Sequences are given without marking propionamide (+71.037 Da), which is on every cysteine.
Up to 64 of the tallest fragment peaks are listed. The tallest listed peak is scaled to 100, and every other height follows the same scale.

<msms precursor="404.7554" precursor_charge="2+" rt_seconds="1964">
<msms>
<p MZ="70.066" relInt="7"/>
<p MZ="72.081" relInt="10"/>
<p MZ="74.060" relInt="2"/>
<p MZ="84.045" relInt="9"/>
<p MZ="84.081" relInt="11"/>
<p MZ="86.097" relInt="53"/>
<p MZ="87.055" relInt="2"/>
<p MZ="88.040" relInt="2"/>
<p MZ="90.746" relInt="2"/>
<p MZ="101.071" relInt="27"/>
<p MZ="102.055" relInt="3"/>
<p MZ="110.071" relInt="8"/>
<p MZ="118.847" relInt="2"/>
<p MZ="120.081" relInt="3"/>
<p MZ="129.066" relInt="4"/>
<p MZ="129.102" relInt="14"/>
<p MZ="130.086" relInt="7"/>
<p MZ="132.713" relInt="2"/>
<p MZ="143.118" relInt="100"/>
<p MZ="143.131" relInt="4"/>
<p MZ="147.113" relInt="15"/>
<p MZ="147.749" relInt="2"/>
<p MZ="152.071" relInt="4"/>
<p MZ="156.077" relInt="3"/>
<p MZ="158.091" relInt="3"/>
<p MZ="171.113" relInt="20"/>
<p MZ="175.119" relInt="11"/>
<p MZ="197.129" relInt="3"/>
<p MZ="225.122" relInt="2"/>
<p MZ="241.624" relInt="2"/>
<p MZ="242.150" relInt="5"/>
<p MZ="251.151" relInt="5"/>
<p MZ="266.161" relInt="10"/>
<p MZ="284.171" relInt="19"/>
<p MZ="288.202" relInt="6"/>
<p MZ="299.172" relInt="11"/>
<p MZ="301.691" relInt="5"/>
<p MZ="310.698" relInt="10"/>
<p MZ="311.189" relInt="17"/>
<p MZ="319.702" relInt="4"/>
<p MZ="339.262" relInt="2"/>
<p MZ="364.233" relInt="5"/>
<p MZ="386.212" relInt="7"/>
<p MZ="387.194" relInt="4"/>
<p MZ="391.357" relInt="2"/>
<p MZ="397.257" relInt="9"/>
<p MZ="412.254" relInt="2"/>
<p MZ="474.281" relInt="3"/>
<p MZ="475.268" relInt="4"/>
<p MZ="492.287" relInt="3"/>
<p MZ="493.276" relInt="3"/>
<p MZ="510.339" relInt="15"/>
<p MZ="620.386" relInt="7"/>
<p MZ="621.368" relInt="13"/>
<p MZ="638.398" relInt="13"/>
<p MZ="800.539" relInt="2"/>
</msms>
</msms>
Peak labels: imm Q-NH3 at 84.045, imm K-NH3 at 84.081, imm L/I at 86.097, imm Q at 101.071, imm H at 110.071, y1-H2O at 129.102, y1-NH3 at 130.086, a2 at 143.118, y1 at 147.113, b2 at 171.113, internal LQ at 242.150, internal LH at 251.151, y2-H2O at 266.161, y2 at 284.171, b3 at 299.172, y5-NH3++ at 311.189, y5++ at 319.702, internal LLH at 364.233, y3 at 397.257, b4 at 412.254, y4 at 510.339, y5-NH3 at 621.368, y5 at 638.398
Plausible peptides: {"GLQLLHK": "confident"}
Molecular formula: C37H65N11O9
Precursor mass error: -0.5 ppm
Share of listed intensity explained: 75%
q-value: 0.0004
Residues whose order the peaks leave open: G1-L2

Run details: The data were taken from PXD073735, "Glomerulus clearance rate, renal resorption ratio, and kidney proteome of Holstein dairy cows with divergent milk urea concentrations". Sample organism: Bos taurus. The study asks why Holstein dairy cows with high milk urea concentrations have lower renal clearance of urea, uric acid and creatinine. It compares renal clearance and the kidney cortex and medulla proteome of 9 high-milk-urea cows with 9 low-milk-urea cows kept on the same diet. Sample details: strain: German Holstein; material: kidney cortex and medulla; medium: total mixed ration, 15% crude protein. Peptides were produced with trypsin as the protease. Spectrometer: Q Exactive HF.